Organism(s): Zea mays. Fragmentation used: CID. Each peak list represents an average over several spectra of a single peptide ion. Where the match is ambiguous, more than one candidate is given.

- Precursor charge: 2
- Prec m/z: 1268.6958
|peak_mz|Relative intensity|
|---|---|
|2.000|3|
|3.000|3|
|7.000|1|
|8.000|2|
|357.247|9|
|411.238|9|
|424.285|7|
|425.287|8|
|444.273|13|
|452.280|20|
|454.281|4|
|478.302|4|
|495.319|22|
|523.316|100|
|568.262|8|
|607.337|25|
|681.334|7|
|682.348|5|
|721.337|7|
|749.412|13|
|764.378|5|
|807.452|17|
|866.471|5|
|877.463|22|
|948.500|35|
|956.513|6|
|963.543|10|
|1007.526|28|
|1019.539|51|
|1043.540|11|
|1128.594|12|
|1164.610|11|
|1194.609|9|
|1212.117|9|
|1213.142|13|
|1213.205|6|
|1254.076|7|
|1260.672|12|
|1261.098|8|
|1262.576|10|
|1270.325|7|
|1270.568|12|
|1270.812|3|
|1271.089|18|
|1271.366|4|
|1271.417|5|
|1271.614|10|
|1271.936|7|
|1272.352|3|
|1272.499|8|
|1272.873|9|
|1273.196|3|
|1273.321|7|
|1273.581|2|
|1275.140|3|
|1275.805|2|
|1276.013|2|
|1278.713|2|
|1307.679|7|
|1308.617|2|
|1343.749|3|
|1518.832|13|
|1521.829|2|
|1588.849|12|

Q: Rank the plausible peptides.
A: {"IPAGLAPEQAAPLLC[Carbamidomethyl]AGVTVYSPLK": 0.99}

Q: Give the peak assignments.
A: y3 = 357.247; y4 = 444.273; y5 = 607.337; y7 = 807.452; y9 = 963.543; y11 = 1194.609; y12 = 1307.679; y15 = 1588.849; y19++ = 1007.526; y24++ = 1212.117; b5 = 452.280; b6 = 523.316; b8 = 749.412; b9 = 877.463; b10 = 948.500; b11 = 1019.539; a5 = 424.285; a6 = 495.319

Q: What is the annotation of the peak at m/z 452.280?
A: The peak at m/z 452.280 is the ion b5, which here means the first 5 residues (IPAGL), charge 1+.

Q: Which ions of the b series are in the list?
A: b5, b6, b8, b9, b10 and b11.

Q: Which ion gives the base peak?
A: At m/z 523.316: b6, corresponding to the first 6 residues (IPAGLA), charge 1+.